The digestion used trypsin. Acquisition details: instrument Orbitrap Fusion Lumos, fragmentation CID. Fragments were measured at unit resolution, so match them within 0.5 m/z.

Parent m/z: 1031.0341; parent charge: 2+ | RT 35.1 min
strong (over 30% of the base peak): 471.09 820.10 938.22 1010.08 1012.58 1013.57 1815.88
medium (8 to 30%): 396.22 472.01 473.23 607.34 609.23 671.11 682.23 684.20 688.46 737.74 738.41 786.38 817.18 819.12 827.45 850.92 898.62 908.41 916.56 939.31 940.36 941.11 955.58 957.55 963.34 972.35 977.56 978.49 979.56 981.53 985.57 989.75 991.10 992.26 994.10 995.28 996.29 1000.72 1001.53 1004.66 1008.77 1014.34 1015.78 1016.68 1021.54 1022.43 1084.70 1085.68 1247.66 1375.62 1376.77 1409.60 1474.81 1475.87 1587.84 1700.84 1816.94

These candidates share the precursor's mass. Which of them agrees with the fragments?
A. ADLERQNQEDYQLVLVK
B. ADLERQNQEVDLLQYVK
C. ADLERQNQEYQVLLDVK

C; ADLERQNQEYQVLLDVK. Matched ions (b and y): 12 for A, 11 for B and 19 for C.

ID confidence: near certain
Marked peaks:
| m/z | ion |
|---|---|
| 938.22 | y15 2+ |
| 1815.88 | b15 |
| 1816.94 | b15 13C |
| 1084.70 | b9 |
| 1474.81 | b12 |
| 1375.62 | b11 |
| 1247.66 | b10 |
| 688.46 | b11 2+ |
| 817.18 | y13 2+ |
| 1700.84 | b14 |
| 1085.68 | b9 13C |
| 1376.77 | b11 13C |
| 977.56 | y8 |
| 1587.84 | b13 |
| 827.45 | b7 |
| 1475.87 | b12 13C |
| 955.58 | b8 |